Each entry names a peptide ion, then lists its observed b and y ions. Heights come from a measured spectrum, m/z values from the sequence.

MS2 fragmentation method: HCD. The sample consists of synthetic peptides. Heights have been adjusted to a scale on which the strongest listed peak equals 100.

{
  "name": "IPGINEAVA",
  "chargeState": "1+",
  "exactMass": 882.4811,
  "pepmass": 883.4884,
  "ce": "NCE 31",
  "peak_list": [[189.12,4,"y2"],[211.14,18,"b2"],[260.16,4,"y3"],[268.17,100,"b3"],[381.25,33,"b4"],[495.29,37,"b5"],[503.25,5,"y5"],[624.34,54,"b6"],[695.37,95,"b7"],[770.40,81,"y8"],[794.44,64,"b8"]]
}

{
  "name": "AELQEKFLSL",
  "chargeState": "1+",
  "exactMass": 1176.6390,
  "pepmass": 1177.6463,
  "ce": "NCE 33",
  "peak_list": [[201.09,59,"b2"],[219.13,4,"y2"],[314.17,40,"b3"],[442.23,39,"b4"],[571.27,46,"b5"],[607.38,29,"y5"],[699.37,17,"b6"],[736.42,7,"y6"],[846.44,100,"b7"],[864.48,3,"y7"],[959.52,29,"b8"],[1046.55,7,"b9"]]
}

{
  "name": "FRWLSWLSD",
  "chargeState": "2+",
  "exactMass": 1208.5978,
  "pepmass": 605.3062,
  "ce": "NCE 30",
  "peak_list": [[134.04,17,"y1"],[221.08,100,"y2"],[304.18,5,"b2"],[334.16,10,"y3"],[438.73,7,"b6²⁺"],[490.26,4,"b3"],[495.27,4,"b7²⁺"],[538.79,5,"b8²⁺"],[603.34,21,"b4"],[690.37,25,"b5"],[876.45,95,"b6"],[989.54,76,"b7"],[1076.57,4,"b8"]]
}

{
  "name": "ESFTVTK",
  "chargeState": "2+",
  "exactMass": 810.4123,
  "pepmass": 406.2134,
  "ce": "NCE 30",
  "peak_list": [[147.11,41,"y1"],[217.08,3,"b2"],[248.16,100,"y2"],[298.18,5,"y5²⁺"],[347.23,46,"y3"],[448.28,70,"y4"],[595.34,27,"y5"],[682.38,10,"y6"]]
}

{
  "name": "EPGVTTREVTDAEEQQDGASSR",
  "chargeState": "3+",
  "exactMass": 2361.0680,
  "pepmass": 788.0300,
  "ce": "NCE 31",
  "peak_list": [[175.12,13,"y1"],[262.15,13,"y2"],[349.18,33,"y3"],[383.19,5,"b4"],[420.22,15,"y4"],[477.24,100,"y5"],[592.27,92,"y6"],[720.33,88,"y7"],[848.39,66,"y8"],[939.92,15,"y17²⁺"],[977.43,61,"y9"],[990.45,68,"y18²⁺"],[1068.49,23,"y20²⁺"],[1070.55,8,"b10"],[1106.47,22,"y10"],[1177.51,11,"y11"],[1185.57,8,"b11"],[1256.61,10,"b12"],[1292.53,13,"y12"],[1393.58,11,"y13"],[1514.70,7,"b14"]]
}